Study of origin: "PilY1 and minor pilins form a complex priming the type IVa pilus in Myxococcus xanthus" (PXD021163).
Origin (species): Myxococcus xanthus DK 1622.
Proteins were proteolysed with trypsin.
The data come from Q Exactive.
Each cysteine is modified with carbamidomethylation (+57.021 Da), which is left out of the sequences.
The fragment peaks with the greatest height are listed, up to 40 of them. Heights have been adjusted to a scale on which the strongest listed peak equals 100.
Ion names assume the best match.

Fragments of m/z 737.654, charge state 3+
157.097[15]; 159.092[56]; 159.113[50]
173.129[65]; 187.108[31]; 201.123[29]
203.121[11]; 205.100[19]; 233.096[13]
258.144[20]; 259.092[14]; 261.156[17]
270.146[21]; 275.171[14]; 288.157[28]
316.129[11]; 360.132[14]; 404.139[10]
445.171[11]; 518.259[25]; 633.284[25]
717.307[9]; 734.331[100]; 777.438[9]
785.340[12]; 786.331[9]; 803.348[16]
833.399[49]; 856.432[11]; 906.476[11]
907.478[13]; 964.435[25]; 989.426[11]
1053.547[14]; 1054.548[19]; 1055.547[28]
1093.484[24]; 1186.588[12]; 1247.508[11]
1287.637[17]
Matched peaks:
  157.097 internal VG
  159.092 Imm-W
  173.129 a2
  201.123 b2
  258.144 b3
  259.092 internal EE
  275.171 y2
  316.129 internal WE
  360.132 internal CAQ
  404.139 internal GWC
  445.171 internal WEE
  518.259 y4
  633.284 y5
  717.307 y6-NH3
  734.331 y6
  785.340 b7-H2O
  786.331 b7-NH3
  803.348 b7
  833.399 y7
  964.435 y8
  989.426 b8
  1093.484 y9
  1247.508 b10
Assignment: TVGWCAQWEEMVTDNEQK
How sure: secure
PTMs: only the fixed ones
Bonds covered: 11 of 17
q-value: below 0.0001
Protein's organism: Myxococcus xanthus